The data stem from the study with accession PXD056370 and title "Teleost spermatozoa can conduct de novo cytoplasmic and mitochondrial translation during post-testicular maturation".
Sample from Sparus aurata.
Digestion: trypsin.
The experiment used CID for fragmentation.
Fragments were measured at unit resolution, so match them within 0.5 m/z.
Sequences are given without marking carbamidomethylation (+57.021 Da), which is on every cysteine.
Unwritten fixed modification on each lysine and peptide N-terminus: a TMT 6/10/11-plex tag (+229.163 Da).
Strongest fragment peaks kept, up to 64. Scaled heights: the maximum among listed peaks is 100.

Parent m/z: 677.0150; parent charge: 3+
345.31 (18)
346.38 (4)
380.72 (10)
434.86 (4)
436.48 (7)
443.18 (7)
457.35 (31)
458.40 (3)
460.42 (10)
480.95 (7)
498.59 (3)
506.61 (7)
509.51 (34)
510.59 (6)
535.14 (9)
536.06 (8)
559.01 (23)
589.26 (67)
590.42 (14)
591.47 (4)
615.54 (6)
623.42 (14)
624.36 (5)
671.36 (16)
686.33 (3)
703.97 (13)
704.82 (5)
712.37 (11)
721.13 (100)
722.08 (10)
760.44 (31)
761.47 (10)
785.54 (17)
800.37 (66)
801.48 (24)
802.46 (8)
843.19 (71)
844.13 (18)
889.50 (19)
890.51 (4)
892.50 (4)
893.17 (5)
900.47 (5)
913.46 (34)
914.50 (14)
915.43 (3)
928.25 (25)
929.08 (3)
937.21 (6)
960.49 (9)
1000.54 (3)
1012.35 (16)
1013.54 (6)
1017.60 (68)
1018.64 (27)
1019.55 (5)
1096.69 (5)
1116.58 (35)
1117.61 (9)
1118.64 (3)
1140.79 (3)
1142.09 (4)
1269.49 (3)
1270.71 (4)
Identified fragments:
- y3, 345.31
- y6(2+), 380.72
- y4, 460.42
- y9(2+), 509.51
- y10(2+), 559.01
- b3, 589.26
- b3 iso1, 590.42
- y11(2+), 615.54
- y5, 623.42
- y5 iso1, 624.36
- parent-18(3+), 671.36
- b4, 686.33
- b11(2+), 703.97
- y13(2+), 721.13
- y6, 760.44
- y6 iso1, 761.47
- b12(2+), 785.54
- b5, 800.37
- b5 iso1, 801.48
- b13(2+), 843.19
- y7, 889.50
- y7 iso1, 890.51
- b14(2+), 892.50
- b6, 913.46
- b6 iso1, 914.50
- b15(2+), 928.25
- y8, 960.49
- y9-17, 1000.54
- y9, 1017.60
- y9 iso1, 1018.64
- y10, 1116.58
- y10 iso1, 1117.61
- b9, 1140.79
Top hit: IMDPNIVGAEHYDVAR, near certain, 99%
Intensity explained: 78%
Bond coverage: 13 of 15
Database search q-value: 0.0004
Residues the ladder does not order: I1-D3